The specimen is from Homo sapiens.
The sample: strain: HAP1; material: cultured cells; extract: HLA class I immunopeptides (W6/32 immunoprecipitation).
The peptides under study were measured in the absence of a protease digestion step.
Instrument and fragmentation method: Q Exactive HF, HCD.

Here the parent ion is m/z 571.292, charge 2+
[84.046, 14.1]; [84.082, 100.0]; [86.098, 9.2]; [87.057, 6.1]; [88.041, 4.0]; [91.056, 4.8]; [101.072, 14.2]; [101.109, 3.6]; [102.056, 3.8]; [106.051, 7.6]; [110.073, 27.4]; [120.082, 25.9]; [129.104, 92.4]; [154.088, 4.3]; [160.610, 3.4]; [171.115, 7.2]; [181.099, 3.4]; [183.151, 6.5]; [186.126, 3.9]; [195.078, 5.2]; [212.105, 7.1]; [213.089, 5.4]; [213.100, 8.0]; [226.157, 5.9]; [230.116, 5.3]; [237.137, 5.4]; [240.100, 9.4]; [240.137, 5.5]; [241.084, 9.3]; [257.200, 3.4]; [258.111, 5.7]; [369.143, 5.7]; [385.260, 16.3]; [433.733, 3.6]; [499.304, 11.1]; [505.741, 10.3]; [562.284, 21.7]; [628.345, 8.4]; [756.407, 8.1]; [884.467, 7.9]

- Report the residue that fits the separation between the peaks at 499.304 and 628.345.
  The interval measures 129.041 and matches glutamate (E), residue mass 129.043.

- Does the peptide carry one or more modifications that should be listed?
  No, there is none to report.

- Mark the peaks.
  84.046 is immonium E-H2O | 86.098 is immonium L/I | 87.057 is immonium N | 101.072 is a1+ | 102.056 is immonium E | 230.116 is a2+ | 240.100 is b2-H2O+ | 241.084 is b2-NH3+ | 258.111 is b2+ | 369.143 is b3-NH3+ | 385.260 is y3+ | 433.733 is y7-H2O++ | 499.304 is y4+ | 505.741 is b8++ | 562.284 is prec-H2O++ | 628.345 is y5+ | 756.407 is y6+ | 884.467 is y7+

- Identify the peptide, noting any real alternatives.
  QEQQENPRL
Estimated probability: 99%

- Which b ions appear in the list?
  b2 and b8.